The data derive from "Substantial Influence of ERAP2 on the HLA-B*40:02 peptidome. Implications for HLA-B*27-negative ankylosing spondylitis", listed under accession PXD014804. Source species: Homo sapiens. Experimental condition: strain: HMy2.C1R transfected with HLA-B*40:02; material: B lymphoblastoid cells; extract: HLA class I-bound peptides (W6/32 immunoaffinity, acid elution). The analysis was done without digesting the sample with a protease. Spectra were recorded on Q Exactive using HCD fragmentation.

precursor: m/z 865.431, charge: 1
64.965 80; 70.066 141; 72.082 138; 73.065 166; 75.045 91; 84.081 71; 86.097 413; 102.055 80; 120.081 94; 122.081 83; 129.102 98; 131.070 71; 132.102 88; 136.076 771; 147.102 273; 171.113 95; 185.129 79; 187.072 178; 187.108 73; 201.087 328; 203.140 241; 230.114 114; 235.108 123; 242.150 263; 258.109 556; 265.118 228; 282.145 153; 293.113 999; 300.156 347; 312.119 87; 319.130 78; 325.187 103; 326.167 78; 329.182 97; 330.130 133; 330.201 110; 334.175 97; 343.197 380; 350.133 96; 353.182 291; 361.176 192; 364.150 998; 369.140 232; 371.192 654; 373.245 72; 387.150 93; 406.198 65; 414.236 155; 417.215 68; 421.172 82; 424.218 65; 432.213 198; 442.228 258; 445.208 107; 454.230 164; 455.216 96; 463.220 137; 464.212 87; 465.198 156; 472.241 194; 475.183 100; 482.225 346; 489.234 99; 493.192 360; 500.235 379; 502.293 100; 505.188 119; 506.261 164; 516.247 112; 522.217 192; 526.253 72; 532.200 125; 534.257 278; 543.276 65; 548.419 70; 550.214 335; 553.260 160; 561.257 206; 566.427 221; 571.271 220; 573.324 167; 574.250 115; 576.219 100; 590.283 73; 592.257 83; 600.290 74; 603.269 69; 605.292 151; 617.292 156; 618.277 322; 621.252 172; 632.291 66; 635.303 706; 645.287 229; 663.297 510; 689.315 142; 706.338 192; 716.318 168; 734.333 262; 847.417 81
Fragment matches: 132.102 y1 +L, 203.140 y2 +A, 373.245 y4 +GL, 573.324 y6 +AE, 293.113 b2 +YE, 364.150 b3 +A, 493.192 b4 +E, 550.214 b5 +G, 663.297 b6 +L, 734.333 b7 +A, 185.129 y2-H2O, 475.183 b4-H2O, 532.200 b5-H2O, 645.287 b6-H2O, 716.318 b7-H2O, 265.118 a2, 465.198 a4, 522.217 a5, 635.303 a6, 706.338 a7, 847.417 prec-H2O, 242.150 int. GLA, 258.109 int. AEG, 282.145 int. EGL-H2O, 300.156 int. EGL, 312.119 int. EAE-H2O, 330.130 int. EAE, 371.192 int. AEGL, 387.150 int. EAEG, 86.097 imm L/I, 102.055 imm E, 136.076 imm Y
Sequence: YEAEGLAL (almost certain, 99%)
Mods: none
Elemental formula: C39H60N8O14
Theoretical neutral mass: 864.4229 Da
Share of listed intensity explained: 50%
Cleavages seen: 6 of 7
Measured neutral mass: 864.424 Da
Residues whose order the peaks leave open: Y1-E2